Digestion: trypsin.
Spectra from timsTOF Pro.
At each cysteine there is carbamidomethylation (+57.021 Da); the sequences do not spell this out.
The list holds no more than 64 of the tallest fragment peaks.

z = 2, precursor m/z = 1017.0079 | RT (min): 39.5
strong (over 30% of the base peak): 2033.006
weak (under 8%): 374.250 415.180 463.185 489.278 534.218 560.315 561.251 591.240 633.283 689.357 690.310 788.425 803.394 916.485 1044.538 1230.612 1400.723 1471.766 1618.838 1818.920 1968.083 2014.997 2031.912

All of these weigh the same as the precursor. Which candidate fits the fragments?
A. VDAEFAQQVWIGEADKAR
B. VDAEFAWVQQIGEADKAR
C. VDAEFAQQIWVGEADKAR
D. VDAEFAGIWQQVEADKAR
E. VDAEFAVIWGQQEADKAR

Result: D, VDAEFAGIWQQVEADKAR.

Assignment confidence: 0.99
Peak assignments: 2033.006 precursor, 1230.612 y10, 1818.920 y16, 1400.723 y12, 803.394 b8, 690.310 b7, 788.425 y7, 689.357 y6, 1044.538 y9, 1618.838 y14, 374.250 y3, 1471.766 y13, 560.315 y5, 633.283 b6, 463.185 internal-DAEF, 415.180 b4, 916.485 y8, 489.278 y4